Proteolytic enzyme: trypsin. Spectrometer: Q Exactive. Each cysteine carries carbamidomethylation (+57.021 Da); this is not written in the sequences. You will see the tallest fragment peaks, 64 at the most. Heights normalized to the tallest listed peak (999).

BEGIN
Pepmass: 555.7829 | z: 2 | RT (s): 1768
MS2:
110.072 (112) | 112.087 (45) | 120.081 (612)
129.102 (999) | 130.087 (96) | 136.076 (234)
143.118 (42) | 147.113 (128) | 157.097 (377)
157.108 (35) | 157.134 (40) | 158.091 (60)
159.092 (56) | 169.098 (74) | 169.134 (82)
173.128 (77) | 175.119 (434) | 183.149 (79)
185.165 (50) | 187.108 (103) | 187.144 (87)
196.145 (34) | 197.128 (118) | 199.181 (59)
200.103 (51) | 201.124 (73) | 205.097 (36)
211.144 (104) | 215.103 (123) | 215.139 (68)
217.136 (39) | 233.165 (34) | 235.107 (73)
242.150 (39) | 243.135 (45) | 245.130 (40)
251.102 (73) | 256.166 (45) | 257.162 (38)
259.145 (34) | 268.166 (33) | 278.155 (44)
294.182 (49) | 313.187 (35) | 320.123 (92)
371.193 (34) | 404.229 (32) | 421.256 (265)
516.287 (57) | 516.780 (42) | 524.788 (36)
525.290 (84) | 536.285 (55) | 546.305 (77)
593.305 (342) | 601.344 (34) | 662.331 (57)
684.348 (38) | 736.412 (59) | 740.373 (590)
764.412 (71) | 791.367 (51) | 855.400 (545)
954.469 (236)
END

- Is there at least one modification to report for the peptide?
  Modifications to report: none.

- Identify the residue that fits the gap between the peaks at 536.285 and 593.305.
  The peaks are 57.020 apart, matching glycine (G) with residue mass 57.021.

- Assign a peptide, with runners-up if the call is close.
  #1 GVVDFGDFVR | 99%

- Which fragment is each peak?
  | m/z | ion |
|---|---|
| 112.087 | Imm-R-NH3 |
| 120.081 | Imm-F |
| 129.102 | a2 |
| 157.097 | b2 |
| 157.108 | y1-H2O |
| 158.091 | y1-NH3 |
| 175.119 | y1 |
| 187.108 | int(VD-CO) |
| 205.097 | int(FG) |
| 215.103 | int(VD) |
| 256.166 | b3 |
| 257.162 | y2-NH3 |
| 320.123 | int(DFG) |
| 371.193 | b4 |
| 404.229 | y3-NH3 |
| 421.256 | y3 |
| 536.285 | y4 |
| 593.305 | y5 |
| 740.373 | y6 |
| 855.400 | y7 |
| 954.469 | y8 |

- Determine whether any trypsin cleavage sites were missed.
  There are none.